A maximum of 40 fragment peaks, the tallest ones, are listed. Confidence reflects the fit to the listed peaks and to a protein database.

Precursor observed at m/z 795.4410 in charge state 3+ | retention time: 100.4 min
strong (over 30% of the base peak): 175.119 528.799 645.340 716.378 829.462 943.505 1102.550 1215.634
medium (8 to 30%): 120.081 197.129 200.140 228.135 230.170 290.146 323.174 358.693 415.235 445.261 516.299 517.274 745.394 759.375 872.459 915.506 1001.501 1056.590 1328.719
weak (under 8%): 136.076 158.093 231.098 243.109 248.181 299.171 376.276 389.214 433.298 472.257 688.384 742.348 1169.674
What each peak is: {"158.09": "y1-NH3", "175.12": "y1", "200.14": "internal-LN-CO", "228.14": "internal-LN", "230.17": "tag ion", "231.10": "internal-TE", "243.11": "internal-NQ", "290.15": "y2", "299.17": "internal-ALN", "389.21": "y3", "445.26": "b2", "516.30": "b3", "517.27": "y4", "645.34": "b4", "688.38": "a5", "716.38": "b5", "742.35": "y6-NH3", "759.38": "y6", "829.46": "b6", "872.46": "y7", "915.51": "a7", "943.51": "b7", "1001.50": "y8", "1056.59": "b8", "1102.55": "y9", "1169.67": "b9", "1215.63": "y10", "1328.72": "y11"}
Candidates:
1) [+229.1629]-SQAEALNLLLTEINQQVDR [90%]
2) [+229.1629]-SQAEALNLLLTEIQNQVDR [5%]
Monoisotopic mass: 2383.2910 Da; Error: +4.3 ppm; Explained intensity: 82%; Backbone bonds with an ion: 16 of 18; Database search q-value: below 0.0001; Neutral mass: 2383.301 Da; Residues the ladder does not order: S1-Q2, N14-Q15

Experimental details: The sample comes from Synechococcus elongatus PCC 7942 = FACHB-805. Experimental condition: strain: PCC 7942; method: TMT labelling, nanoLC-MS/MS Q Exactive HF-X, HCD DDA; mixed conditions: uninduced, 2 h induced, 4 h induced degron system (3 replicates each). The digest was prepared with trypsin.